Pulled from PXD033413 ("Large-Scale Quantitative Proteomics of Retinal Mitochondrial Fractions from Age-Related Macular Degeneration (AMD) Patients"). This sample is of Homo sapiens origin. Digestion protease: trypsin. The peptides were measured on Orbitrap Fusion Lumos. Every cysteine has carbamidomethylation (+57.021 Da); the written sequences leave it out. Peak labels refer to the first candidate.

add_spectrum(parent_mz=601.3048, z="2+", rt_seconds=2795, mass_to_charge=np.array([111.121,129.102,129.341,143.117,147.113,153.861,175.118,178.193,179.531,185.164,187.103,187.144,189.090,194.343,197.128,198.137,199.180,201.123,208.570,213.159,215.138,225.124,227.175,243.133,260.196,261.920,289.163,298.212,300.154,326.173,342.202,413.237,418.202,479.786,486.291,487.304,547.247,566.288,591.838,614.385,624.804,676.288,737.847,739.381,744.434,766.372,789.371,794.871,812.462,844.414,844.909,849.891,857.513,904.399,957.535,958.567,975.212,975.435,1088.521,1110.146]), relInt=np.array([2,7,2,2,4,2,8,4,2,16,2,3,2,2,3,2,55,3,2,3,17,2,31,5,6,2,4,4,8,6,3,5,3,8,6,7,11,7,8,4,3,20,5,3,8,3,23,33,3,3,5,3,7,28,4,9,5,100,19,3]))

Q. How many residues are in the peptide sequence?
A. 10 amino acid residues.

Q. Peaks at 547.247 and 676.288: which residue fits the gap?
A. For a gap of 129.041, the match is glutamate (E), with residue mass 129.043.

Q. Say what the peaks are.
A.
ion	m/z
y1	175.118
y2	289.163
y3	418.202
y4	547.247
y5	676.288
y6	789.371
y7	904.399
y8	975.435
y9	1088.521
b2	227.175
b3	298.212
b4	413.237
a2	199.180
internal LE-CO	215.138
internal LE-H2O	225.124
internal LE	243.133
internal LAD	300.154

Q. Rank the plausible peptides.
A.
1) ILADLEEENR | near certain

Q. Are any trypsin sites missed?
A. Zero missed sites.